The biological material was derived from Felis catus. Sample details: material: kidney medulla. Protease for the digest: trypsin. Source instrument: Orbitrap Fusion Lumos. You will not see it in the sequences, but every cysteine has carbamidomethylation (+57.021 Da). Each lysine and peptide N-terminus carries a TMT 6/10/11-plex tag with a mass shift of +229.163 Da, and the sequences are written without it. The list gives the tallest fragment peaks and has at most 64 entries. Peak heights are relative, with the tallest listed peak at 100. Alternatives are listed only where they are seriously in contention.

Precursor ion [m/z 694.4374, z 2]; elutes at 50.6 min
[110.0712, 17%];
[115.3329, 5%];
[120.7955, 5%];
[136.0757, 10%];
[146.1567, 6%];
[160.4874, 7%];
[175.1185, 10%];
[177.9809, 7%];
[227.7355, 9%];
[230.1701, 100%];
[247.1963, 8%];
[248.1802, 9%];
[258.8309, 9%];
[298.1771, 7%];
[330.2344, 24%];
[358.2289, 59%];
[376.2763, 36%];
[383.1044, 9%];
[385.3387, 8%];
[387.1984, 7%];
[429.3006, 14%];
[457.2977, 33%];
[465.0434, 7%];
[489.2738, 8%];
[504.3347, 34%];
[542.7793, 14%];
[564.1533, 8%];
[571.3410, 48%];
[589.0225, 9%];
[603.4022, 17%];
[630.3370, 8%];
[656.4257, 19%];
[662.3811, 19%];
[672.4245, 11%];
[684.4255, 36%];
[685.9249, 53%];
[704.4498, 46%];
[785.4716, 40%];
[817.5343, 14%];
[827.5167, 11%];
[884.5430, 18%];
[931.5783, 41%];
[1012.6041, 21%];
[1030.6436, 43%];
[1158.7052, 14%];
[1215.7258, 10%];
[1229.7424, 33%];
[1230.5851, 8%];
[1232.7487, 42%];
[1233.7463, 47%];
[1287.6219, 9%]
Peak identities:
| m/z | ion |
|---|---|
| 376.2763 | y1 +K |
| 504.3347 | y2 +Q |
| 603.4022 | y3 +V |
| 704.4498 | y4 +T |
| 817.5343 | y5 +I |
| 931.5783 | y6 +N |
| 1030.6436 | y7 +V |
| 358.2289 | b1 +Q |
| 457.2977 | b2 +V |
| 571.3410 | b3 +N |
| 684.4255 | b4 +I |
| 785.4716 | b5 +T |
| 884.5430 | b6 +V |
| 1012.6041 | b7 +Q |
| 330.2344 | a1 |
| 429.3006 | a2 |
| 656.4257 | a4 |
| 685.9249 | prec-NH3^2 |
| 230.1701 | intact tag |
Candidates:
* QVNITVQK: 99%
Calculated monoisotopic mass: 1386.8600 Da | Precursor mass error: +0.1 ppm | Share of listed intensity explained: 64% | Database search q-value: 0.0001 | Precursor neutral mass: 1386.860 Da | Residues whose order the peaks leave open: none